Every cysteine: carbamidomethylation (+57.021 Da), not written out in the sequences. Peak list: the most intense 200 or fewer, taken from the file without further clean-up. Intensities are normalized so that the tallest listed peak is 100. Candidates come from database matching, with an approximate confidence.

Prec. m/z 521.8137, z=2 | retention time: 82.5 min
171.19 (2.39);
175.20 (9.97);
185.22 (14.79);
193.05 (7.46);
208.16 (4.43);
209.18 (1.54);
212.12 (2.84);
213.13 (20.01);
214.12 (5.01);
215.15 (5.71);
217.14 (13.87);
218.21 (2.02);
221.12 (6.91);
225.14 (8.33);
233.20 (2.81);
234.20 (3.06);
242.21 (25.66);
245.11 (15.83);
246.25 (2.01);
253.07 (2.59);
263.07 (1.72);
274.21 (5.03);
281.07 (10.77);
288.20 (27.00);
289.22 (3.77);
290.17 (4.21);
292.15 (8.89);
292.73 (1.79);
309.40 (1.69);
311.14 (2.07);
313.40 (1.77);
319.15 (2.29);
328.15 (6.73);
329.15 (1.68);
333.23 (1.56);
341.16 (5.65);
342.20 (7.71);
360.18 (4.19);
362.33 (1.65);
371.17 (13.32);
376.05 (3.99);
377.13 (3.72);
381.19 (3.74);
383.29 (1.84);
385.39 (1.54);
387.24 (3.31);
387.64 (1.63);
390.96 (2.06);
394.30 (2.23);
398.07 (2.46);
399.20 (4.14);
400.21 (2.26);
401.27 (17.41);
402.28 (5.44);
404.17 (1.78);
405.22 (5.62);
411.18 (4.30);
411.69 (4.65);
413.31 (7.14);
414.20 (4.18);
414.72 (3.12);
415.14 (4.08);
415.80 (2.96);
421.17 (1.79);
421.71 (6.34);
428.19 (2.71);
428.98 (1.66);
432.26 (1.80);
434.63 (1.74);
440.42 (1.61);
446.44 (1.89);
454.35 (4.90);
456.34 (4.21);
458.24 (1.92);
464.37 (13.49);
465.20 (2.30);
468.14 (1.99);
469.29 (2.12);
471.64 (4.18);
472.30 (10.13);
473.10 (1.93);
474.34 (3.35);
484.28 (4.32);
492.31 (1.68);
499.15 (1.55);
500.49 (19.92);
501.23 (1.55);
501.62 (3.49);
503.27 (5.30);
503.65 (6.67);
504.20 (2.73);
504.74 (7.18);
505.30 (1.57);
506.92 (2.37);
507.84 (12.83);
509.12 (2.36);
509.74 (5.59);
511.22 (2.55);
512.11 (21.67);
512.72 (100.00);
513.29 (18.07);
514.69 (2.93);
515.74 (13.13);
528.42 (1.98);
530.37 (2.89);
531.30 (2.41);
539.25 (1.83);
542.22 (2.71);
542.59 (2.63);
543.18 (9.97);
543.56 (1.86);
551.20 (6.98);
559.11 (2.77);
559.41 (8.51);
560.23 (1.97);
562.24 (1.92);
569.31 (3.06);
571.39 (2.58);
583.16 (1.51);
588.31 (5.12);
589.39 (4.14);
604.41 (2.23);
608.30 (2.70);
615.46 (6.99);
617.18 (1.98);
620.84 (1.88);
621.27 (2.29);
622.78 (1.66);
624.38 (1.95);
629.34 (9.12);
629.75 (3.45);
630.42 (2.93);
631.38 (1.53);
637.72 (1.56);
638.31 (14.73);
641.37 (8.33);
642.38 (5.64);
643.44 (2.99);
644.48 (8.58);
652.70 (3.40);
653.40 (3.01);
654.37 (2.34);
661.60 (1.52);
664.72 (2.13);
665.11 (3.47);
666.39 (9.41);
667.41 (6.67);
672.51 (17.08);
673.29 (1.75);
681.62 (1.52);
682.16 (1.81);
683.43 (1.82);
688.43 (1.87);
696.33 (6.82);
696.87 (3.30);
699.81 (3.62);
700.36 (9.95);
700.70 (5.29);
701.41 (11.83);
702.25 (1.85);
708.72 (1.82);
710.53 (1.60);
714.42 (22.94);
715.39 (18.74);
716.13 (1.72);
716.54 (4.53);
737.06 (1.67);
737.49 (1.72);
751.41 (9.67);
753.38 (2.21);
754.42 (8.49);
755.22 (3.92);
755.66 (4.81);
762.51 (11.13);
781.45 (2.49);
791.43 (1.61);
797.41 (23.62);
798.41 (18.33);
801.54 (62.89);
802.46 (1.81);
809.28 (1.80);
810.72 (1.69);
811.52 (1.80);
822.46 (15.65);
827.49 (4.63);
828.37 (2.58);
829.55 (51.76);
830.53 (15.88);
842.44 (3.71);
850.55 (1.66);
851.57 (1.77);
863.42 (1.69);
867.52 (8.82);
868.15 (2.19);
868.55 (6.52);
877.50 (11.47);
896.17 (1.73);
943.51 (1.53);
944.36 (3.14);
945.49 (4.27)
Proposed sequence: LQELSAILR
ID confidence: very high, 98%
Mods: none
Calculated monoisotopic mass: 1041.6182 Da
Error: -5.2 ppm
Cleavages seen: 7 of 8
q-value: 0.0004
Source protein: Formin-like protein (AB1Y20_011690, A0AB34IK45)
Residues: 244-252
Protein's organism: Prymnesium parvum
Measured neutral mass: 1041.613 Da
Order taken from the database: L1-Q2
Identified fragments: 175.20 y1 +R, 288.20 y2 +L, 401.27 y3 +I, 472.30 y4 +A, 559.41 y5 +S, 672.51 y6 +L, 801.54 y7 +E, 242.21 b2 +LQ, 371.17 b3 +E, 484.28 b4 +L, 571.39 b5 +S, 225.14 b2-NH3, 512.72 parent-H2O(2+), 402.28 y3 isotope, 473.10 y4 isotope, 560.23 y5 isotope, 802.46 y7 isotope

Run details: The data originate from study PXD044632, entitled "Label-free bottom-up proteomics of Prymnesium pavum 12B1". The sample derives from Prymnesium parvum. Bottom-up label-free proteomics of the haptophyte alga Prymnesium parvum strain 12B1, aimed at finding tryptic peptides that confirm expression of the putative giant PKZILLA polyketide synthase proteins. One cell pellet was digested and injected three times as technical replicates. The sample: strain: 12B1; material: lyophilized cell pellet; extract: tryptic peptides (urea/SDS lysate). The protease used was trypsin. How were the spectra acquired? On Orbitrap Fusion, using CID. Fragment masses are of low resolution, good to about 0.5 m/z.